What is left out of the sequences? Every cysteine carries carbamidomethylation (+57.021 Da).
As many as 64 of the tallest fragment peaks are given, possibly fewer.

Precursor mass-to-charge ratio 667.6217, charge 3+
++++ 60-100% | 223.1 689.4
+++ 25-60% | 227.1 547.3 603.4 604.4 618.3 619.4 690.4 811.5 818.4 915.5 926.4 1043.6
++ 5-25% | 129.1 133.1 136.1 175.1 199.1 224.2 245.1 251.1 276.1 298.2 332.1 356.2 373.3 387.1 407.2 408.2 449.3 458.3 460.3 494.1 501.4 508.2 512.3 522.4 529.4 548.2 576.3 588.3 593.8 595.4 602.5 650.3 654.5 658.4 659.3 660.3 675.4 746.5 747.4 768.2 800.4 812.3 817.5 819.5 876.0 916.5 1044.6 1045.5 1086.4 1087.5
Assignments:
689.4,y7
547.3,y5
618.3,y6
915.5,y9
818.4,y8
690.4,y7 13C
926.4,b8
199.1,b2-NH3
458.3,y9++
460.3,y4
356.2,y3-NH3
175.1,y1
1086.4,b9
916.5,y9 13C
136.1,immonium Y
298.2,b5++
548.2,y5 13C
276.1,y2
508.2,b4
373.3,y3
529.4,y10-H2O++ or y5-H2O
819.5,y8 13C
1087.5,b9 13C
What it could be:
1. KSYESSEDCPEAASSPTR: strong
Mass error: +0.2 ppm; Matched intensity: 40%; Order taken from the database: K1-E4, S6-D8

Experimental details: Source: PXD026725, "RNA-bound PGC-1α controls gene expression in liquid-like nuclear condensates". Taxon: Mus musculus. The study asks how the C-terminal domain of the transcriptional coactivator PGC-1α binds RNA and assembles protein complexes in muscle cells. Recombinant His-tagged PGC-1α CTD was used to pull down interacting proteins from C2C12 myotube nuclear extracts, with or without RNase treatment, against no-bait controls; TMT proteomics was also performed. Digested with trypsin. Fragment m/z values are accurate only to about 0.5.